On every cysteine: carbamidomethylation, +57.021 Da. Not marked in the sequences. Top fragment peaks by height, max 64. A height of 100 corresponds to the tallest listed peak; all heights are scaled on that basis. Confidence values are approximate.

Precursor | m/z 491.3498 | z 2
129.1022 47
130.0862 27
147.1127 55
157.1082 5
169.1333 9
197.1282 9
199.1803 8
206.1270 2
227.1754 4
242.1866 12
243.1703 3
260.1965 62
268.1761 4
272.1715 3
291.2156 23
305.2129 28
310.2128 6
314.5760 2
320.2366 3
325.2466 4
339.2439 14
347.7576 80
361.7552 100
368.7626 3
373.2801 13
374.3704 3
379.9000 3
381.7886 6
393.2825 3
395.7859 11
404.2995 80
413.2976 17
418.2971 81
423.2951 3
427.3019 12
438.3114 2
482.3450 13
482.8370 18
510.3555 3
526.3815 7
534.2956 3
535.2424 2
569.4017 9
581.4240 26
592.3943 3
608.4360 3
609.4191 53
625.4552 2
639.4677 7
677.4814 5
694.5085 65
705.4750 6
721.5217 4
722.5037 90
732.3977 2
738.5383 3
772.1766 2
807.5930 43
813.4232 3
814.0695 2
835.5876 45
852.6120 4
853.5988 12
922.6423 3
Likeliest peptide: RKKPVILK (prob. 98%)
Modified residues: none
Elemental formula: C46H88N14O9
Bond coverage: 5 of 7
Observed mass: 980.685 Da
Residues whose order the peaks leave open: R1-K3
Explained peaks:
129.1022 → y1-H2O
130.0862 → y1-NH3
147.1127 → y1
169.1333 → int. PV-CO
197.1282 → int. PV
199.1803 → int. IL-CO
227.1754 → int. IL
242.1866 → y2-H2O
243.1703 → y2-NH3
260.1965 → y2
268.1761 → b2-NH3
305.2129 → b5^2
310.2128 → int. PVI
361.7552 → b6^2
373.2801 → y3
413.2976 → b3
418.2971 → b7^2
423.2951 → int. PVIL
482.3450 → prec-H2O^2
482.8370 → prec-NH3^2
510.3555 → b4
569.4017 → y5
581.4240 → a5
592.3943 → b5-NH3
609.4191 → b5
694.5085 → a6
705.4750 → b6-NH3
722.5037 → b6
807.5930 → a7
835.5876 → b7

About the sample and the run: Enzymatic digestion was performed using trypsin. Acquired on Orbitrap Fusion.